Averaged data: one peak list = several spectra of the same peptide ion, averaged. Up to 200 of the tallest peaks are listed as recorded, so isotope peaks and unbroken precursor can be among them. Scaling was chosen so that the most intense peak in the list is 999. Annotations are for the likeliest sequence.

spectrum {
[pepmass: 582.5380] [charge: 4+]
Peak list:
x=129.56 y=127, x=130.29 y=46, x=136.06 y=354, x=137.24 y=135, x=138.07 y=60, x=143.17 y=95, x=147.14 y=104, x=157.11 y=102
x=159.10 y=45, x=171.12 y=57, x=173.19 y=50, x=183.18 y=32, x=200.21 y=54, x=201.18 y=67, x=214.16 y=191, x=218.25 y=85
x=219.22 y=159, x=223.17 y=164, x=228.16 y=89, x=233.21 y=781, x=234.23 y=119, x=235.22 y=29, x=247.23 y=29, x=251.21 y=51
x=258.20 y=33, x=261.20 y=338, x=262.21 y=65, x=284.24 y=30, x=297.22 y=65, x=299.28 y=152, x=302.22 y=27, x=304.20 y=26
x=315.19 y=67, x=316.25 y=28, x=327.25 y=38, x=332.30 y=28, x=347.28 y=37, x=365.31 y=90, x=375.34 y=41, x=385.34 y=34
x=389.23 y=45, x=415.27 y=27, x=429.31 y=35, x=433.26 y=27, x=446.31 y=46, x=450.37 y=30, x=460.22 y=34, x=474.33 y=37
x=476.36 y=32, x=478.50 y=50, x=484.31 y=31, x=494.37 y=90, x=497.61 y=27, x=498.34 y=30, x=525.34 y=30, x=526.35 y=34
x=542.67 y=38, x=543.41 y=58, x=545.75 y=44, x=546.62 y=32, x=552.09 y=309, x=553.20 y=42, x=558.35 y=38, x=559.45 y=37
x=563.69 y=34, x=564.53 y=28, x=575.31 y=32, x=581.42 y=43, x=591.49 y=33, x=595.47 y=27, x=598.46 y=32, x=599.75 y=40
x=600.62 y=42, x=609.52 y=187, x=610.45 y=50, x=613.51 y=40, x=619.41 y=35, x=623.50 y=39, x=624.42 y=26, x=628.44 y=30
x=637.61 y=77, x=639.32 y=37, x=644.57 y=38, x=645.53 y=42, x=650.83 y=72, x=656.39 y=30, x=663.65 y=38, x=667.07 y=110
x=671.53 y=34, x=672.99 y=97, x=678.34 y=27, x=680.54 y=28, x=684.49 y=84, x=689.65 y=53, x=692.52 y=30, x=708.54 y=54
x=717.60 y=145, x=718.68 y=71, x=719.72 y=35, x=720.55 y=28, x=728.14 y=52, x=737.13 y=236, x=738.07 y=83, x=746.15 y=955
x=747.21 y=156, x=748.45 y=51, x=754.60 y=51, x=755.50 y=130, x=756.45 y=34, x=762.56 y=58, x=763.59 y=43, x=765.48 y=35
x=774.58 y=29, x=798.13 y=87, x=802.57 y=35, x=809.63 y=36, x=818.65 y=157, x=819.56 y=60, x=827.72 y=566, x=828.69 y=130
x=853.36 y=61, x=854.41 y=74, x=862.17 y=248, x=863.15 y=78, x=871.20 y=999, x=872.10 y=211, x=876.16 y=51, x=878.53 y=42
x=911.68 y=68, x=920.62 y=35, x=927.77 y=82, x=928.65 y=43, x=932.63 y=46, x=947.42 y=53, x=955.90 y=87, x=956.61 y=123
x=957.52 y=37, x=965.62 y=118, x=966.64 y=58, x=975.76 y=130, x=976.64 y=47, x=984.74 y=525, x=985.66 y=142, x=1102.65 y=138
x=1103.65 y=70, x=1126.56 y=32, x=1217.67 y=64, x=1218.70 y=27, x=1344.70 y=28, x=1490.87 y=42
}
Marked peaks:
m/z 147.14: y1 +K
m/z 218.25: y2 +A
m/z 365.31: y3 +F
m/z 494.37: y4 +E
m/z 765.48: y6 +RD
m/z 878.53: y7 +L
m/z 965.62: y8 +S
m/z 1102.65: y9 +H
m/z 1217.67: y10 +D
m/z 667.07: y11++ +D
m/z 717.60: y12++ +T
m/z 1490.87: y13 +G
m/z 746.15: y13++
m/z 827.72: y14++ +Y
m/z 871.20: y15++ +S
m/z 927.77: y16++ +L
m/z 955.90: y17++ +G
m/z 984.74: y18++ +G
m/z 261.20: b2 +LF
m/z 474.33: b5 +VGG
m/z 737.13: y13-H2O++
m/z 818.65: y14-H2O++
m/z 862.17: y15-H2O++
m/z 975.76: y18-H2O++
m/z 672.99: b13-H2O++
m/z 233.21: a2
m/z 332.30: a3
m/z 552.09: y14+++ or y9++
m/z 609.52: y10++ or y5
m/z 136.06: imm(Y)
m/z 966.64: y8 M+1
m/z 1103.65: y9 M+1
m/z 1218.70: y10 M+1
Possible sequences:
#1 LFVGGLSYGTDDHSLRDEFAK: firm
Modified residues: none
Elemental formula: C104H155N27O34
Monoisotopic mass: 2326.1230 Da
Explained intensity: 53%
Backbone bonds with an ion: 18 of 20
Order not shown by the fragments: L1-F2, R16-D17

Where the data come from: The sample was obtained from Zea mays. Fragmentation: HCD. Fragment m/z values are accurate only to about 0.5.